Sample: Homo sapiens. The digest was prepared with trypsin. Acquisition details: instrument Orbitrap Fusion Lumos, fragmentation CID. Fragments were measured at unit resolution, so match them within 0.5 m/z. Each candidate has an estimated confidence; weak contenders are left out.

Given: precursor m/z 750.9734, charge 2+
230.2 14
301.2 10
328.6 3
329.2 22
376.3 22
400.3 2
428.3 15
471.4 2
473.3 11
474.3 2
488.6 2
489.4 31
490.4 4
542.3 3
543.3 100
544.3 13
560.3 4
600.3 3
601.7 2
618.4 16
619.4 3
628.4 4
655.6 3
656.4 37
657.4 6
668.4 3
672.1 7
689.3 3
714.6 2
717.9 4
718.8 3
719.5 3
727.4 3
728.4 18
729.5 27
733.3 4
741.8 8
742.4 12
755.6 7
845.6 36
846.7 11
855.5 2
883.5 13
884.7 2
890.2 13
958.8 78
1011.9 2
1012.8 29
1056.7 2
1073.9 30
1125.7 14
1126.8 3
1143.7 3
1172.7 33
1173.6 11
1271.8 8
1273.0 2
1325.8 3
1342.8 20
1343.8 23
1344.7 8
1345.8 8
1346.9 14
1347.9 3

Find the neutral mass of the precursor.
In daltons, 1499.932, from (m/z − 1.00728) × 2.

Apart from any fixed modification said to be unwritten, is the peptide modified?
Yes: a TMT 6/10/11-plex tag on the N-terminus and a TMT 6/10/11-plex tag on K9.

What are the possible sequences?
1) (tmt)-VVDIVQELK(tmt) 99%

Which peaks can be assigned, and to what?
376.3 -> y1, 489.4 -> y2, 618.4 -> y3, 845.6 -> y5, 958.8 -> y6, 1172.7 -> y8, 329.2 -> b1, 428.3 -> b2, 543.3 -> b3, 656.4 -> b4, 755.6 -> b5, 883.5 -> b6, 1125.7 -> b8, 471.4 -> y2-H2O, 600.3 -> y3-H2O, 728.4 -> y4-H2O, 1056.7 -> y7-NH3, 301.2 -> a1, 400.3 -> a2, 628.4 -> a4, 727.4 -> a5, 855.5 -> a6, 490.4 -> y2 isotope, 544.3 -> b3 isotope, 619.4 -> y3 isotope, 657.4 -> b4 isotope, 846.7 -> y5 isotope, 884.7 -> b6 isotope, 1126.8 -> b8 isotope, 1173.6 -> y8 isotope

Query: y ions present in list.
y1, y2, y3, y5, y6 and y8.

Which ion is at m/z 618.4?
m/z 618.4 is labelled y3, which refers to the last 3 residues (ELK), charge 1+.

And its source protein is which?
Pyridoxal kinase (PDXK, O00764), residues 94 to 102.